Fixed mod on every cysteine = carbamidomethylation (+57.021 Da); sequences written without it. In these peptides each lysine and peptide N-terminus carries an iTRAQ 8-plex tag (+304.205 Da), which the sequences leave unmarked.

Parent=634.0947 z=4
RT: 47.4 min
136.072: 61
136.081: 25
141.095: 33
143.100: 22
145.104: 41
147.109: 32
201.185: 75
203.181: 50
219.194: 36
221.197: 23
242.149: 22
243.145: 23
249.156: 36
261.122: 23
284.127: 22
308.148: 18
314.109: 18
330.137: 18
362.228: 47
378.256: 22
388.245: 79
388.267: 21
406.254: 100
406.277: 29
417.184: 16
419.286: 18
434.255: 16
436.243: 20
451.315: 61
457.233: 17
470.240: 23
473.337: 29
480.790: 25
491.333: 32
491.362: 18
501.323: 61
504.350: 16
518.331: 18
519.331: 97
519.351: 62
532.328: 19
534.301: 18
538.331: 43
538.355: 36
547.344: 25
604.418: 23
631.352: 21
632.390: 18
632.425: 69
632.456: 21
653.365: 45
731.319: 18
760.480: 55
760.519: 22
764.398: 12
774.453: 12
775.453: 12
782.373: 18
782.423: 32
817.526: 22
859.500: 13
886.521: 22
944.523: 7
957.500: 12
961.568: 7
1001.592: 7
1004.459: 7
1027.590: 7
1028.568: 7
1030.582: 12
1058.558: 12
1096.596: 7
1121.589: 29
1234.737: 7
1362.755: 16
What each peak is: {"242.149": "internal LAG", "330.137": "internal QGSG", "406.254": "b1", "451.315": "y1", "519.351": "b2", "538.355": "y2", "632.425": "b3", "653.365": "y3", "760.480": "b4", "764.398": "y4-H2O", "782.423": "y4", "886.521": "b6-H2O", "944.523": "b7-NH3", "961.568": "b7", "1058.558": "y6", "1121.589": "b8", "1362.755": "b11"}
Candidate: TLLQGSGCLAGIYLEDSK
Assignment confidence: 99%
PTMs: only the fixed ones; Chemical formula: C97[13C]14H185N27[15N]2O35S; Theoretical neutral mass: 2532.3719 Da; Matched intensity: 28%; Bond coverage: 12 of 17; Order not fixed by the main ion series: G5-G7, L9-G11, Y13-L14

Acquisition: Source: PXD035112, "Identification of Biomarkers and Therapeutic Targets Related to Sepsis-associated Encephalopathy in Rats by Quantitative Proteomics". The material is from Rattus norvegicus. Recorded for this sample: strain: Sprague-Dawley; material: whole brain tissue; time: 24 h after surgery; mixed groups: cecal ligation and puncture sepsis and sham surgery. Enzyme: trypsin. Data acquired on TripleTOF 5600.